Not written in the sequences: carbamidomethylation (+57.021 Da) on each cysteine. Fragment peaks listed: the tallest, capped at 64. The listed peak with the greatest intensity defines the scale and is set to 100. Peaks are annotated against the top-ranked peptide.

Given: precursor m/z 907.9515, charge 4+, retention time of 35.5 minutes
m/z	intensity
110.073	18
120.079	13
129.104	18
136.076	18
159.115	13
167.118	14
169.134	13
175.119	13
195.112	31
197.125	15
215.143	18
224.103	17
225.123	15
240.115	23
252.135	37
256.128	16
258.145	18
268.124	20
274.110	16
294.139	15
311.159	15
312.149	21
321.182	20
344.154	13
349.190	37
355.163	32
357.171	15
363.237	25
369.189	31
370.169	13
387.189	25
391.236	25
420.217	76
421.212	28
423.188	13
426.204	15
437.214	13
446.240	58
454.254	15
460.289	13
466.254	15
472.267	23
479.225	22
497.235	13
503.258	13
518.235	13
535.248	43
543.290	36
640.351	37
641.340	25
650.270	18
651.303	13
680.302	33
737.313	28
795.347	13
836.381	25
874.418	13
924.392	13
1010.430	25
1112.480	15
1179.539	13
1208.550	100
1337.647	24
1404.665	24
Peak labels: 175.119 y1, 215.143 a2, 225.123 b2-H2O, 252.135 internal-GPP, 256.128 internal-PSA, 258.145 internal-LSG, 268.124 y5++, 349.190 internal-GPPP, 387.189 b4, 391.236 internal-PPPV, 420.217 y4, 446.240 internal-PPPPG, 497.235 internal-PSGPSA, 535.248 y5, 543.290 internal-PPPPPG, 650.270 y6, 737.313 y7, 836.381 y8, 1010.430 y10, 1208.550 y12, 1404.665 y14
Putative peptide: ELSGLPSGPSAGSGPPPPPPGPPPPPVPTSSVSDDSASR
How sure: highly likely
PTMs: none
Theoretical neutral mass: 3627.7693 Da
Precursor mass error: +2.1 ppm
Share of listed intensity explained: 46%
Bond coverage: 10 of 38
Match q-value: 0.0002
Protein match: Adenylyl cyclase-associated protein (CAP1, G1T432)
Precursor neutral mass: 3627.777 Da

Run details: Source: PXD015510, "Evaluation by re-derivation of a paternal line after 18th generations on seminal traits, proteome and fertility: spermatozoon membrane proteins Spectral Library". The origin of the sample is Oryctolagus cuniculus cuniculus. The protease used was trypsin. The mass spectrometer was TripleTOF 5600.